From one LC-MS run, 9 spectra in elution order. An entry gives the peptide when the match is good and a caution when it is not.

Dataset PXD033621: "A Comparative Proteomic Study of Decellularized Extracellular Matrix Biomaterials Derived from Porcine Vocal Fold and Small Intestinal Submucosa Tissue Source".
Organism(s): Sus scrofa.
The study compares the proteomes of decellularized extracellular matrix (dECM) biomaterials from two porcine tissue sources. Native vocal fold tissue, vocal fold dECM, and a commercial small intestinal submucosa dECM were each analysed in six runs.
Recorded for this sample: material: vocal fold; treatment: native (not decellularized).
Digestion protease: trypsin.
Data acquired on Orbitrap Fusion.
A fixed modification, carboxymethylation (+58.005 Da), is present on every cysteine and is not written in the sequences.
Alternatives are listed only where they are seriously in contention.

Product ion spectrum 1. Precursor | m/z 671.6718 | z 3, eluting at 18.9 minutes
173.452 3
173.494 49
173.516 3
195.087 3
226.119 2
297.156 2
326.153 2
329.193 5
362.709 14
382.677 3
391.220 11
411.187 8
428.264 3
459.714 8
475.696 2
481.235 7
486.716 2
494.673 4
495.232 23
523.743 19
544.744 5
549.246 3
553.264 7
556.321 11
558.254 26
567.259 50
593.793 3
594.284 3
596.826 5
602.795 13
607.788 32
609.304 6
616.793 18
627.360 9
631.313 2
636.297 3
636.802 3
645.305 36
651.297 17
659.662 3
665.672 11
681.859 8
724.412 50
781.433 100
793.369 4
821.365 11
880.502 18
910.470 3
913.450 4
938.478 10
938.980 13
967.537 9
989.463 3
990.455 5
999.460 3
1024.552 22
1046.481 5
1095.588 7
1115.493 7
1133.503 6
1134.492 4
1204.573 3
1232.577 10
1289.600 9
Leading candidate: no reliable match
Precursor neutral mass: 2011.994 Da

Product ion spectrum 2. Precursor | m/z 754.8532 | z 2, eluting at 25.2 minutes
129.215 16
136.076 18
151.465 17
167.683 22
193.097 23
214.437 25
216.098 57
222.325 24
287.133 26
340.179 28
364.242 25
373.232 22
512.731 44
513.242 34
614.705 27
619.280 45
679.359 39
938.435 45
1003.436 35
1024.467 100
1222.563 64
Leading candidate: SQAPTPGDAYSTASR
Match confidence: 60%
Precursor neutral mass: 1507.692 Da
Annotated peaks:
* 136.08 = immonium Y
* 216.10 = b2
* 287.13 = b3
* 512.73 = y10^2
* 1024.47 = y10
* 1222.56 = y12

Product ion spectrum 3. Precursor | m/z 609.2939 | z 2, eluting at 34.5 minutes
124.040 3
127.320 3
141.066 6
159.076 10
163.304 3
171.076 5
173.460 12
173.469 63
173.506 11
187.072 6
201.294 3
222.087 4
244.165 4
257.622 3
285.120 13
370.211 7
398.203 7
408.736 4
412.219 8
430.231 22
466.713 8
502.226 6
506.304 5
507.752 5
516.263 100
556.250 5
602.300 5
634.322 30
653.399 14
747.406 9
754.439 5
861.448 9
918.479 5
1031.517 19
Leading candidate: no peptide assigned
Precursor neutral mass: 1216.573 Da

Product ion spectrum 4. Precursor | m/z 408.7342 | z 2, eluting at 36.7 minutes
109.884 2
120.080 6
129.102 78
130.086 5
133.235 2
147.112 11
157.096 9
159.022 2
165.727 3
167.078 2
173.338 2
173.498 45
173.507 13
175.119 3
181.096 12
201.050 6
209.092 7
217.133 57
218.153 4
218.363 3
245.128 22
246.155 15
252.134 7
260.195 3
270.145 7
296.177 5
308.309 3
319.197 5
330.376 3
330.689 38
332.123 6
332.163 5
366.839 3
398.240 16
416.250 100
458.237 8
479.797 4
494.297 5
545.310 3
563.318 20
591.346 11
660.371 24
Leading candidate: GVPFPTAK
Match confidence: 99%
Bonds covered: 6 of 7
Precursor neutral mass: 815.454 Da
Order not fixed by the main ion series: G1-V2
Annotated peaks:
* 120.08 = immonium F
* 129.10 = a2
* 130.09 = y1-NH3
* 147.11 = y1
* 157.10 = b2
* 217.13 = int PF-CO
* 218.15 = y2
* 245.13 = int PF
* 252.13 = int PTA-H2O
* 270.15 = int PTA
* 319.20 = y3
* 330.69 = y6^2
* 398.24 = y4-H2O
* 416.25 = y4
* 545.31 = y5-H2O
* 563.32 = y5
* 660.37 = y6

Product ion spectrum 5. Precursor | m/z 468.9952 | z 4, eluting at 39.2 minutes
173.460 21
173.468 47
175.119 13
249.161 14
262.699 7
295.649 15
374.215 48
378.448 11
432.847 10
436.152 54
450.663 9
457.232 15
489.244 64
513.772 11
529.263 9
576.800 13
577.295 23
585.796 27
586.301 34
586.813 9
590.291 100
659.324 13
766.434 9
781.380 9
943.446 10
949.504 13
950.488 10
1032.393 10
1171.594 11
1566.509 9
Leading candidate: KVFSHQADLSGITDQAR
Match confidence: 90%
Bonds covered: 7 of 16
Precursor neutral mass: 1871.952 Da
Order not fixed by the main ion series: K1-D8, S10-G11, Q15-A16
Annotated peaks:
* 175.12 = y1
* 295.65 = y5^2
* 374.22 = y3
* 457.23 = b8^2
* 489.24 = y4
* 513.77 = b9^2
* 529.26 = y10-H2O^2
* 576.80 = b11-H2O^2
* 585.80 = b11^2
* 586.30 = b11^2+i
* 590.29 = y5

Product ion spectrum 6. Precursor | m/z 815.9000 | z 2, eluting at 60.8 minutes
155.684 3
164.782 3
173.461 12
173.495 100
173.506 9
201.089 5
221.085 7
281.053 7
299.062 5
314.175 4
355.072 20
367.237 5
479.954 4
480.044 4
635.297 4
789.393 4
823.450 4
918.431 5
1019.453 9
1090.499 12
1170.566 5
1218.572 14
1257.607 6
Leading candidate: EALVQATEGLEAEDR
Match confidence: 90%
Bonds covered: 7 of 14
Precursor neutral mass: 1629.785 Da
Order not fixed by the main ion series: E1-A2, G9-R15
Annotated peaks:
* 201.09 = b2
* 314.18 = b3
* 789.39 = y7
* 918.43 = y8
* 1019.45 = y9
* 1090.50 = y10
* 1218.57 = y11

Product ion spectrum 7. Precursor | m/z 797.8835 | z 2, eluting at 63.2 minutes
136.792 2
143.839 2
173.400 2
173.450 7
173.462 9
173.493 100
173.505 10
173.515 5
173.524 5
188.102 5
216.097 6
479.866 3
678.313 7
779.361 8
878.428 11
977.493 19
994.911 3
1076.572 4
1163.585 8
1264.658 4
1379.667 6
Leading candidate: NTDTSVVVTWEESK
Match confidence: 99%
Bonds covered: 8 of 13
Precursor neutral mass: 1593.752 Da
Order not fixed by the main ion series: N1-T2, W10-K14
Annotated peaks:
* 188.10 = a2
* 216.10 = b2
* 678.31 = y5
* 779.36 = y6
* 878.43 = y7
* 977.49 = y8
* 1076.57 = y9
* 1163.59 = y10
* 1264.66 = y11
* 1379.67 = y12

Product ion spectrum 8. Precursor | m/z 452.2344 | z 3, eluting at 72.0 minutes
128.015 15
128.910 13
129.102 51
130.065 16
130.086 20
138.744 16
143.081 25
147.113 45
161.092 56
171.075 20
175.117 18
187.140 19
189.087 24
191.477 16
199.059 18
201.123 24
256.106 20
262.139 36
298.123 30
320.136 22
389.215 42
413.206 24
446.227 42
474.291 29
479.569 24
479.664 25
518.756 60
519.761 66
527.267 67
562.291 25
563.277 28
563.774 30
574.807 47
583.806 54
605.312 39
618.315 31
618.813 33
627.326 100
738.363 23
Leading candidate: not identified
Precursor neutral mass: 1353.681 Da

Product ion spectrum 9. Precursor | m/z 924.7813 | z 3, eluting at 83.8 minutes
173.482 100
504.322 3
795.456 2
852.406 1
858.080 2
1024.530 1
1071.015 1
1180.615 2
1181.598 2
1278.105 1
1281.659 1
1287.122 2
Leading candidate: VTPNGYTLDQCIQTGVDNPGHPFIK
Match confidence: 90%
Bonds covered: 7 of 24
Precursor neutral mass: 2771.322 Da
Order not fixed by the main ion series: V1-T2, P3-Y6, T7-Q13, G15-V16, D17-N18, P19-H21, P22-K25
Annotated peaks:
* 504.32 = y4
* 795.46 = y7
* 858.08 = y23^3
* 1024.53 = y9
* 1071.02 = y19^2
* 1180.62 = y11
* 1278.11 = y23-NH3^2
* 1281.66 = y12